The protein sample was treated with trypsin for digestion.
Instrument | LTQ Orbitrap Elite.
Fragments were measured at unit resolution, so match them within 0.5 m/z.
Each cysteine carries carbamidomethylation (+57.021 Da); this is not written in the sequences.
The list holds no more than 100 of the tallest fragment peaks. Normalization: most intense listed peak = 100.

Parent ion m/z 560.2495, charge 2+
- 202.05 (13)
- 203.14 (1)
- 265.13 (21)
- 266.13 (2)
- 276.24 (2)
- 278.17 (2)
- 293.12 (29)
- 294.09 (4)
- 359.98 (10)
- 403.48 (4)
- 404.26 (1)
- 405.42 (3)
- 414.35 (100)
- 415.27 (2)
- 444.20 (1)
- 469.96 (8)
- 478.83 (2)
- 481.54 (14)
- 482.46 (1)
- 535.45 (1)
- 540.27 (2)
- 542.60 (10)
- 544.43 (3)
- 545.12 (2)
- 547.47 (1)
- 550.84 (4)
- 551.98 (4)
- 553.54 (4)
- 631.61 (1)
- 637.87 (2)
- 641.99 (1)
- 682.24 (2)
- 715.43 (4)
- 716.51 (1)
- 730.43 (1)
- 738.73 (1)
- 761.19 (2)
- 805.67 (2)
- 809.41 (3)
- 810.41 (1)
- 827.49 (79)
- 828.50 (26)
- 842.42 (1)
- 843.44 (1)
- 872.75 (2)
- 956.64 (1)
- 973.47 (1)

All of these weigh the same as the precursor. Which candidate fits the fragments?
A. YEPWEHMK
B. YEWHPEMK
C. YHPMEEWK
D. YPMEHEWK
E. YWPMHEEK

A (YEPWEHMK). b and y ions matched to peaks: 11 for A, 8 for B, 4 for C, 3 for D and 7 for E.

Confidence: very strong, 99%
Fragment annotation: {"y4": 544.43, "y6": 827.49, "y6^2": 414.35, "b2": 293.12, "y6-H2O": 809.41, "y6-H2O^2": 405.42, "y7-H2O^2": 469.96, "a2": 265.13, "y6 iso1": 828.50}